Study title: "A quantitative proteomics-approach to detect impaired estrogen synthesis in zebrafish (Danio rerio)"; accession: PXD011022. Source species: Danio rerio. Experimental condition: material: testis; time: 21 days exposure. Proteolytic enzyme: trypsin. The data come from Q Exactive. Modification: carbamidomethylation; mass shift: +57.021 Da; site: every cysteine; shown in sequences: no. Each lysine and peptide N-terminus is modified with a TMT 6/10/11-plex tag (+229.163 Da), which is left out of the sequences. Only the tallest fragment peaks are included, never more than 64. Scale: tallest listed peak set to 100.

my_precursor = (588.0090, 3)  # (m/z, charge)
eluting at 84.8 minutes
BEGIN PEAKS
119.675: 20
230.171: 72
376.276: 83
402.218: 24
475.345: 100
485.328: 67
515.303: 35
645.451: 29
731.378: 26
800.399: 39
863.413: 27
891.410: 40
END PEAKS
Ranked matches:
1. GDIESCLIAVVK | 0.99
Chemical formula: C72[13C]8H138N16[15N]2O23S; Theoretical neutral mass: 1761.0112 Da; Protein match: Annexin A1a isoform X1 (anxa1a, A0A8M3AS99); Observed mass: 1761.005 Da
Fragment assignments:
- 230.171: cleaved tag
- 376.276: y1+
- 402.218: b2+
- 475.345: y2+
- 515.303: b3+
- 645.451: y4+
- 731.378: b5+
- 863.413: a6+
- 891.410: b6+